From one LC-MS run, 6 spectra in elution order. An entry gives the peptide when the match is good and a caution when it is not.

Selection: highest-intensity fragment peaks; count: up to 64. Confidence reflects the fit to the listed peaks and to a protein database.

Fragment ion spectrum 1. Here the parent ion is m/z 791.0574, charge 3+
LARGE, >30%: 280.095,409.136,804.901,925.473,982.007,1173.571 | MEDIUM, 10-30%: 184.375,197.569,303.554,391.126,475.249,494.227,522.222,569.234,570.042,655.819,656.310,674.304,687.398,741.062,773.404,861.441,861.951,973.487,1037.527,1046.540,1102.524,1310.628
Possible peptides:
* C(triox)KEIGAIAQVHAENGDLVAEGAK (40%)
Ions assigned:
- 280.095: b2
- 391.126: b3-H2O
- 409.136: b3
- 475.249: y5
- 494.227: a4
- 522.222: b4
- 655.819: y13++
- 687.398: y7
- 804.901: y16++
- 861.441: y17++
- 925.473: y19++
- 973.487: y10
- 982.007: y20++
- 1037.527: y21-H2O++
- 1046.540: y21++
- 1102.524: y11
- 1173.571: y12
- 1310.628: y13

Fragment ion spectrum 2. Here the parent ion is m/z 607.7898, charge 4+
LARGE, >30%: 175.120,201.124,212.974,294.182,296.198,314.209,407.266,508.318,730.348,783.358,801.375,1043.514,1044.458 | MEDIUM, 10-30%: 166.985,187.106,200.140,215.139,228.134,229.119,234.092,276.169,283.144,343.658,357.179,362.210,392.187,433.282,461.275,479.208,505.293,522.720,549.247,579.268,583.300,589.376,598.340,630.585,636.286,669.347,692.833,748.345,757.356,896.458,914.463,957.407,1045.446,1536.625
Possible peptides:
* KAEASGADALELNLSC(pam)PHGMGER isolated at M+1 (99%)
Calculated mass: 2426.1318 Da; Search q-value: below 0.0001
Ions assigned:
- 175.120: y1
- 200.140: b2
- 201.124: internal LS
- 228.134: internal LN
- 343.658: y6++
- 357.179: internal ELN
- 392.187: y7++
- 479.208: y8++
- 522.720: y9++
- 549.247: y5
- 579.268: y10++
- 636.286: y11++
- 692.833: y12++
- 730.348: b8
- 748.345: y13-H2O++
- 757.356: y13++
- 783.358: y7
- 801.375: b9
- 896.458: b10-H2O
- 914.463: b10
- 957.407: y8
- 1043.514: b11
- 1044.458: y9

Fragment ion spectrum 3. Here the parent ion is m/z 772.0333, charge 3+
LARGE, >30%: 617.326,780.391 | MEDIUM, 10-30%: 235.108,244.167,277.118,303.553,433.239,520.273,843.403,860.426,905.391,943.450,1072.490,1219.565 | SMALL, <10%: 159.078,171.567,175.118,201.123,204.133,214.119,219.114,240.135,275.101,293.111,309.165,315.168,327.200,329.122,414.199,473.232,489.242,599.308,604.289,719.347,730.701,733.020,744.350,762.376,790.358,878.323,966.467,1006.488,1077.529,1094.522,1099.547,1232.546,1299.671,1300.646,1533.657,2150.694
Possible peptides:
* QKGFQDGVYAFEYYPSTQGK isolated at M+1 (90%)
Calculated mass: 2312.0750 Da; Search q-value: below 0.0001
Ions assigned:
- 204.133: y2
- 219.114: internal AF
- 235.108: internal YA
- 240.135: b2-NH3
- 275.101: internal EY-H2O
- 277.118: internal FE
- 293.111: internal EY
- 309.165: y6++
- 315.168: y3-NH3
- 414.199: internal PSTQ
- 433.239: y4
- 520.273: y5
- 599.308: y6-H2O
- 617.326: y6
- 762.376: y7-H2O
- 780.391: y7
- 843.403: b8-NH3
- 860.426: b8
- 943.450: y8
- 1072.490: y9
- 1094.522: b10
- 1219.565: y10

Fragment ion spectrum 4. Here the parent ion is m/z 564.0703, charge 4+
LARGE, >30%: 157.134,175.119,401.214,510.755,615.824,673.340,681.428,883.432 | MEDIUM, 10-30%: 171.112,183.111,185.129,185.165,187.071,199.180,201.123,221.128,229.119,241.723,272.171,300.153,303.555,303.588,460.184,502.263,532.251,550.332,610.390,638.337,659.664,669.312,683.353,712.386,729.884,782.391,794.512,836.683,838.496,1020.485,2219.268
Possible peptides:
* AIKPTLGLIDPLHTLHMPER isolated at M+1 (99%)
Calculated mass: 2251.2511 Da; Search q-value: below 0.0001
Ions assigned:
- 157.134: a2
- 171.112: internal LG
- 175.119: y1
- 185.129: b2
- 201.123: internal ID-CO
- 229.119: internal ID
- 401.214: y3
- 510.755: y8++
- 532.251: y4
- 615.824: y10++
- 669.312: y5
- 673.340: y11++
- 681.428: b7
- 729.884: y12++
- 782.391: y6
- 794.512: b8
- 883.432: y7
- 1020.485: y8

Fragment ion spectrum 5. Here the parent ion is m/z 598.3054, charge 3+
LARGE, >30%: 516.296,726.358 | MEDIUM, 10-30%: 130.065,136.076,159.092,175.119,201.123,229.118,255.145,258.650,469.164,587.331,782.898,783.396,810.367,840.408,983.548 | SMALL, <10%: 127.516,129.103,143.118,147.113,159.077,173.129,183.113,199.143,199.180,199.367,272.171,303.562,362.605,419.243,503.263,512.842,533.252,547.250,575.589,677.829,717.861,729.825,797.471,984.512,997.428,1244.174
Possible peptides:
* IDIPSFDWPIAPFPR plus a sodium ion in place of a proton (+21.982 Da), site not determined (90%)
Ions assigned:
- 159.092: imm(W)
- 175.119: y1
- 201.123: a2
- 229.118: b2
- 255.145: y2-NH3
- 258.650: y4++
- 272.171: y2
- 419.243: y3
- 516.296: y4
- 587.331: y5
- 677.829: y11++
- 726.358: y12++
- 782.898: y13++
- 783.396: y13++ M+1
- 797.471: y7
- 810.367: b7
- 840.408: y14++
- 983.548: y8

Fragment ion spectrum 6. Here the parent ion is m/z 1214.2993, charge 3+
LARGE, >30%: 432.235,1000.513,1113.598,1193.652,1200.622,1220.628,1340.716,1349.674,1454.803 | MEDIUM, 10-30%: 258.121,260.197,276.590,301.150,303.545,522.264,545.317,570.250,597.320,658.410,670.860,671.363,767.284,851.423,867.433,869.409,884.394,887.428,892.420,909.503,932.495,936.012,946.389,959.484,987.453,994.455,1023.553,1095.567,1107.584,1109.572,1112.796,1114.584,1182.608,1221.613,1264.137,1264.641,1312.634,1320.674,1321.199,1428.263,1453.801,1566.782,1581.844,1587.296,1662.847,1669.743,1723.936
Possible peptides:
* LPSGLGC(pam)STILSPEGSAQFAAQIFGLNNHLIWAR isolated at M+1 (90%)
Calculated mass: 3638.8668 Da; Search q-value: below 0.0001
Ions assigned:
- 258.121: internal WA
- 432.235: y3
- 545.317: y4
- 570.250: internal PEGSAQ
- 597.320: y10++
- 658.410: y5
- 670.860: y11++
- 671.363: y11++ M+1
- 869.409: b9-H2O
- 887.428: b9
- 909.503: y7
- 936.012: y16++
- 1000.513: b10
- 1023.553: y8
- 1095.567: b11-H2O
- 1107.584: y20++
- 1113.598: b11
- 1182.608: b12-H2O
- 1193.652: y10
- 1200.622: b12
- 1220.628: y22++
- 1264.137: y23++
- 1264.641: y23++ M+1
- 1320.674: y24++
- 1340.716: y11
- 1453.801: y12
- 1454.803: y12 M+1
- 1581.844: y13
- 1662.847: y31-H2O++
- 1723.936: y15

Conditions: Sample: Bos taurus. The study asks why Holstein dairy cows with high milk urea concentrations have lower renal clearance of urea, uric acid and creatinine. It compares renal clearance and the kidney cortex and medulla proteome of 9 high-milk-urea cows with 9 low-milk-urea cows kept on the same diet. The sample: strain: German Holstein; material: kidney cortex and medulla; medium: total mixed ration, 15% crude protein. The proteins were cleaved with trypsin. The instrument used was Q Exactive HF.